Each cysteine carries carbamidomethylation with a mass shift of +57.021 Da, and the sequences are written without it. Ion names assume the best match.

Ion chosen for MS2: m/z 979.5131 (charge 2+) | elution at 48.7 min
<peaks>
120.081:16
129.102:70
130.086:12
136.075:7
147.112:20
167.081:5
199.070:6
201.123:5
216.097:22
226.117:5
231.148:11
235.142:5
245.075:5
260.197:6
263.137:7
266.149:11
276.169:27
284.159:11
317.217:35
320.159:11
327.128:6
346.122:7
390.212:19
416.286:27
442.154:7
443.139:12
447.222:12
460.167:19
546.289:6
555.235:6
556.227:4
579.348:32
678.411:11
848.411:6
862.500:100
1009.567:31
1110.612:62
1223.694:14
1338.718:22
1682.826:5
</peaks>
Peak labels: Imm-F 120.081, y1-H2O 129.102, y1-NH3 130.086, Imm-Y 136.075, y1 147.112, int(NT) 216.097, int(VY-CO) 235.142, int(ED) 245.075, y2 260.197, int(VY) 263.137, int(PSV-H2O) 266.149, b2 276.169, int(PSV) 284.159, y3 317.217, int(YVG) 320.159, int(TED) 346.122, b3 390.212, y4 416.286, int(PSVY) 447.222, int(NTED) 460.167, int(PSVYV) 546.289, y5 579.348, y6 678.411, b7 848.411, y8 862.500, y9 1009.567, y10 1110.612, y11 1223.694, y12 1338.718
Candidate: FKNTEDITFPSVYVGLK 99%
Modifications: none
Formula: C92H140N20O27
Calculated mass: 1957.0197 Da
Mass error: -4.1 ppm
Matched intensity: 90%
Protein match: Tripartite motif-containing protein 16 (TRIM16, O95361)
Taxon: Homo sapiens

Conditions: The origin of the sample is Homo sapiens. Proteins were cut into peptides with trypsin. The fragments were produced by HCD.